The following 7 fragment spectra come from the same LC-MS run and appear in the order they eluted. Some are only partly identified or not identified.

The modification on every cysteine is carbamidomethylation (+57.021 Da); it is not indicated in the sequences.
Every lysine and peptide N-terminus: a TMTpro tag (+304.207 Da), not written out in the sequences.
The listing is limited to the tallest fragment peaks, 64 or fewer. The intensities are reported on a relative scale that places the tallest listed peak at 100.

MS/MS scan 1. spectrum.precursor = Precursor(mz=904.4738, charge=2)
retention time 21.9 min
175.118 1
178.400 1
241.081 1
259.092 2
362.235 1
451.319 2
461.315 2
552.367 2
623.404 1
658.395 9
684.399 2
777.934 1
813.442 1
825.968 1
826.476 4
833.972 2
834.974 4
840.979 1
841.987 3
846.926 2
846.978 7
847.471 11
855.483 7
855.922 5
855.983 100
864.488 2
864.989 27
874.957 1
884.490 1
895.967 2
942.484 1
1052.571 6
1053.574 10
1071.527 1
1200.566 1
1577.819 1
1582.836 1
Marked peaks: 175.118 y1; 461.315 b1; 658.395 b3-H3PO4; 826.476 y8; 855.483 precursor-H3PO4 2+; 884.490 b5-H3PO4; 895.967 precursor-NH3 2+; 1052.571 y10
Best hit: RQS(ph)PEPSPVTLGR
ID confidence: 90%
Alternatives: none in contention
Elemental formula: C68[13C]7H128N21[15N]2O26P
Source protein: Bromodomain adjacent to zinc finger domain protein 1A (BAZ1A, Q9NRL2)
Protein's organism: Homo sapiens

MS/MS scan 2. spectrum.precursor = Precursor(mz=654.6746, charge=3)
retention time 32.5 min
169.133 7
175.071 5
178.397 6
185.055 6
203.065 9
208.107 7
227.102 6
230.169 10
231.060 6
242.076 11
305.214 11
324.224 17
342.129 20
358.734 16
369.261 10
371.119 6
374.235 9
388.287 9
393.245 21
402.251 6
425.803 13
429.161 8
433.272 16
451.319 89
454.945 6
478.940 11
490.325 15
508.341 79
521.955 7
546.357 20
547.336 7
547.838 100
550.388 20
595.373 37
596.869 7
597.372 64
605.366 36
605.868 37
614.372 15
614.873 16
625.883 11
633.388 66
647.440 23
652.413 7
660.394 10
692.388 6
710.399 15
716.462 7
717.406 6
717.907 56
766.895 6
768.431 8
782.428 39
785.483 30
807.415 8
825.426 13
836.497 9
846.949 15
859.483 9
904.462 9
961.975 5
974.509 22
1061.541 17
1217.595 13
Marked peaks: 305.214 intact tag; 324.224 y3 2+; 342.129 PED internal; 358.734 y4-H3PO4 2+; 402.251 y5-H3PO4 2+; 429.161 SPED internal; 433.272 b1; 451.319 y1; 546.357 b2; 550.388 y2; 633.388 b3; 647.440 y3; 716.462 y4-H3PO4; 859.483 b5; 974.509 b6; 1061.541 b7; 1217.595 b9-H3PO4
Best hit: QLSPEDSSS(ph)PVK
ID confidence: 98%
Alternatives: none in contention
Elemental formula: C69[13C]14H139N16[15N]4O31P
Source protein: Structure-specific endonuclease subunit EME1 (EME1, Q96AY2)
Protein's organism: Homo sapiens

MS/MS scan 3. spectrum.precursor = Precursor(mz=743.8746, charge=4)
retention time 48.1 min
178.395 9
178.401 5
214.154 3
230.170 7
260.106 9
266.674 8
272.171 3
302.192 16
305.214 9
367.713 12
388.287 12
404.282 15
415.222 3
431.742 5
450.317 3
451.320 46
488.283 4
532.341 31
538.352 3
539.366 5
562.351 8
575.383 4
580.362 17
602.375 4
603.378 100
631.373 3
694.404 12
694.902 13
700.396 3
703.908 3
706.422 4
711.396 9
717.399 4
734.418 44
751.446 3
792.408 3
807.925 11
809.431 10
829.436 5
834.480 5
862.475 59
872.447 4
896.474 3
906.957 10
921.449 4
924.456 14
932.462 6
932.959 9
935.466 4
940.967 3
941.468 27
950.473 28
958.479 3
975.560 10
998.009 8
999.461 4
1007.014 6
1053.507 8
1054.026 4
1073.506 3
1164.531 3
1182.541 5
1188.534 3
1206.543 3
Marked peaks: 260.106 MQ internal; 305.214 intact tag; 404.282 b1; 451.320 y1; 532.341 b2; 562.351 y2-H2O; 575.383 a3; 580.362 y2; 603.378 b3; 694.404 y3; 706.422 a4; 734.418 b4; 792.408 y4-NH3; 807.925 y8 2+; 809.431 y4; 834.480 a5; 862.475 b5; 872.447 y9 2+; 906.957 y10-H3PO4 2+; 924.456 y5; 950.473 y11-H3PO4 2+; 975.560 b6; 999.461 y11 2+; 1007.014 y12-H3PO4 2+; 1053.507 y6; 1164.531 y7-H2O; 1182.541 y7
Best hit: VQAMQISS(ph)EKEEDDNEK
ID confidence: 90%
Alternatives: VQAMQIS(ph)SEKEEDDNEK (confidence 5%)
Elemental formula: C103[13C]21H206N25[15N]6O47PS
Source protein: Protein CDV3 homolog (CDV3, Q9UKY7)
Protein's organism: Homo sapiens

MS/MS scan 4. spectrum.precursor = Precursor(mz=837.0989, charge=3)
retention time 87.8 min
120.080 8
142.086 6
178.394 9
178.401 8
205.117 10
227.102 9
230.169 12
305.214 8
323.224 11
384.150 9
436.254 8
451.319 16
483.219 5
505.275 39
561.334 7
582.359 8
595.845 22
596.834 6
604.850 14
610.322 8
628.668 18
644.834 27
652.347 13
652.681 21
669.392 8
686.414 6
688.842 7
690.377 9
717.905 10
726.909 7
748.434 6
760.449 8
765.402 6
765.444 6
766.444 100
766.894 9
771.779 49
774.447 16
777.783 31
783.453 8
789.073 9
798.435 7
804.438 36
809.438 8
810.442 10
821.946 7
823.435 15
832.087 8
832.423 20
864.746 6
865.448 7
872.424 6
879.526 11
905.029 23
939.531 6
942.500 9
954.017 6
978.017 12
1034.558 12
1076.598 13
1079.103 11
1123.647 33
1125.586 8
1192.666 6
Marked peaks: 120.080 immonium F; 305.214 intact tag; 436.254 b1; 451.319 y1; 505.275 b2-H3PO4; 561.334 b5-H3PO4 2+; 582.359 y2; 596.834 y8-H3PO4 2+; 610.322 b5 2+; 644.834 b6-H3PO4 2+; 669.392 y3; 748.434 y4-H2O; 766.444 y4; 766.894 b8-H3PO4 2+; 804.438 precursor-H3PO4 3+; 823.435 b9-H3PO4 2+; 872.424 b9 2+; 879.526 y5; 905.029 y11-H3PO4 2+; 954.017 y11 2+; 1123.647 y7; 1192.666 y8-H3PO4
Best hit: MS(ph)PSKS(ph)PFLPSMK
ID confidence: 99%
Alternatives: none in contention
Elemental formula: C88[13C]21H182N18[15N]6O33P2S2
Source protein: AT-rich interactive domain-containing protein 1B (ARID1B, Q8NFD5)
Protein's organism: Homo sapiens

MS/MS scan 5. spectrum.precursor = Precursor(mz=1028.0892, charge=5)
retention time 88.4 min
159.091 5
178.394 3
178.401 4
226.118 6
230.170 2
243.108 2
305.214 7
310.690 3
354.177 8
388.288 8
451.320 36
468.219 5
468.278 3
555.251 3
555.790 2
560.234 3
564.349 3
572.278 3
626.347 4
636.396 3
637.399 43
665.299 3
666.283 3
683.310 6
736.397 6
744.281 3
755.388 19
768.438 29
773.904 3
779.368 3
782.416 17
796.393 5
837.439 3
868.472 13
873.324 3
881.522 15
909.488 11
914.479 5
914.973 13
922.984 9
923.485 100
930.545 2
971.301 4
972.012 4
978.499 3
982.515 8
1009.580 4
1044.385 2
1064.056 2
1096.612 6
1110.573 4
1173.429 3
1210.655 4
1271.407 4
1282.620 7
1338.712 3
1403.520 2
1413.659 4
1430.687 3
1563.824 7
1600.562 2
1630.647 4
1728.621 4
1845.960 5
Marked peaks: 159.091 immonium W; 226.118 QP internal; 243.108 NQ internal; 305.214 intact tag; 310.690 y2-NH3 2+; 354.177 QPQ internal; 451.320 y1; 468.219 PQQN internal; 468.278 b1; 555.251 PQQNS internal; 560.234 PPSYD internal; 564.349 MK internal; 626.347 b3; 637.399 y2; 683.310 PQQNSQ internal; 736.397 GDMK internal; 755.388 b4; 768.438 y3; 773.904 y10-NH3 2+; 782.416 y10 2+; 837.439 y11-H2O 2+; 868.472 b5; 881.522 y4; 914.479 b11-H2O 2+; 914.973 b11-NH3 2+; 923.485 b11 2+; 972.012 b12 2+; 982.515 b6; 1009.580 y5; 1064.056 b14 2+; 1096.612 y6; 1110.573 b7; 1210.655 y7; 1282.620 b9; 1338.712 y8; 1413.659 b10; 1563.824 y10; 1845.960 b11
Best hit: YGTELNQGDMKPPSYDS(ph)DEGNETEVQPQQNSQLMWK
ID confidence: 55%
Alternatives: YGTELNQGDMKPPSYDSDEGNET(ph)EVQPQQNSQLMWK (confidence 25%); YGTELNQGDMKPPS(ph)YDSDEGNETEVQPQQNSQLMWK (confidence 10%); YGTELNQGDMKPPSY(ph)DSDEGNETEVQPQQNSQLMWK (confidence 10%)
Source protein: Striatin (STRN, O43815)
Protein's organism: Homo sapiens

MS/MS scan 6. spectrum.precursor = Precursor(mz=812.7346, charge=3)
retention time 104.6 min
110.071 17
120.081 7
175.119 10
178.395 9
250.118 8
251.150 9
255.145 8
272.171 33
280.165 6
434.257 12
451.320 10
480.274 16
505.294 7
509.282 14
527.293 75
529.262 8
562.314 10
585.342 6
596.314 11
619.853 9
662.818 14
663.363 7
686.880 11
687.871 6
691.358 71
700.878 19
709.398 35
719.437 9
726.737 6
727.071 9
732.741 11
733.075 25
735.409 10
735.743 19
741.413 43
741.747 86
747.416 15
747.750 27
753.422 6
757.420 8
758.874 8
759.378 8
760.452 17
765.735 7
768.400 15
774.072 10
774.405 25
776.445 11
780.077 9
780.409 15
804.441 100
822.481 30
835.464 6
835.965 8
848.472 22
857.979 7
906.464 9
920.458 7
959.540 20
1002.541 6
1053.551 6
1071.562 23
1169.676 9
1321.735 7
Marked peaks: 110.071 immonium H; 175.119 y1; 251.150 LH internal; 255.145 y2-NH3; 272.171 y2; 434.257 b1; 480.274 y9-H3PO4 2+; 505.294 b2; 509.282 y5-H2O; 527.293 y5; 529.262 y9 2+; 562.314 b3; 585.342 y11-H3PO4 2+; 596.314 y6-H3PO4; 663.363 a4; 691.358 b4; 709.398 y7-H3PO4; 758.874 b11 2+; 759.378 b11 2+ isotope; 776.445 a5; 780.077 precursor-H3PO4 3+; 780.409 precursor-H3PO4 3+ isotope; 804.441 b5; 822.481 y8-H3PO4; 906.464 b14-H3PO4 2+; 920.458 y8; 959.540 y9-H3PO4; 1002.541 b7; 1071.562 b8-H3PO4; 1169.676 y11-H3PO4
Best hit: EAGELPTS(ph)PLHLLS(ph)PGTPR
ID confidence: 98%
Alternatives: none in contention
Elemental formula: C95[13C]7H169N25[15N]2O37P2
Source protein: Lethal(3)malignant brain tumor-like protein 2 (L3MBTL2, Q969R5)
Protein's organism: Homo sapiens

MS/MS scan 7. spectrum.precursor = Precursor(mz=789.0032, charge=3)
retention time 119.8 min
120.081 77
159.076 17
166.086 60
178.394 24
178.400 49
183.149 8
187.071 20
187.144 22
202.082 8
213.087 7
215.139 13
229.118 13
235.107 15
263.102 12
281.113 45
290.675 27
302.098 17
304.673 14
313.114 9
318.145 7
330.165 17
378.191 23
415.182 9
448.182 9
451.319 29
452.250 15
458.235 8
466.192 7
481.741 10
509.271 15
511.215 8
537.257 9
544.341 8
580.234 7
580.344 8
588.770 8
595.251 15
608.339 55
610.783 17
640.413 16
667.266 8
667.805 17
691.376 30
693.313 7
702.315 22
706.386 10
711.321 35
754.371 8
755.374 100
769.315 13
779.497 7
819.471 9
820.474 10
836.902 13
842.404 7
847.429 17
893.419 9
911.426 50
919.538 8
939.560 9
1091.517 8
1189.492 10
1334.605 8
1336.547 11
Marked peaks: 120.081 immonium F; 166.086 y1; 263.102 y2-H2O; 281.113 y2; 302.098 DAD internal; 330.165 TLD internal; 415.182 LDAD internal; 452.250 b1; 509.271 b2; 544.341 b3-CH4SO; 580.344 a3; 608.339 b3; 691.376 b4-CH4SO; 755.374 b4; 842.404 b5; 911.426 b6-H3PO4; 1189.492 b8-H2O; 1336.547 b9
Best hit: M(ox)GVM(ox)SS(ph)PTENSFTLDADF
ID confidence: 98%
Alternatives: none in contention
Elemental formula: C91[13C]7H151N20[15N]2O39PS2
Source protein: Ribonucleoside-diphosphate reductase subunit M2 (RRM2, P31350)
Protein's organism: Homo sapiens

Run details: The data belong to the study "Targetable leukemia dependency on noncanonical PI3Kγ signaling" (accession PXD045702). Material from Homo sapiens was analysed. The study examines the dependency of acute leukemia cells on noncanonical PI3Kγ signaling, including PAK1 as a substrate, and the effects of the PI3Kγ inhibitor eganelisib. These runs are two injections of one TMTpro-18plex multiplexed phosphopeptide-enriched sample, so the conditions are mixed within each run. Experimental condition: extract: phosphopeptide enrichment (Fe-NTA). The enzyme used for digestion was trypsin. MS2 spectra: HCD, acquired on Orbitrap Fusion Lumos.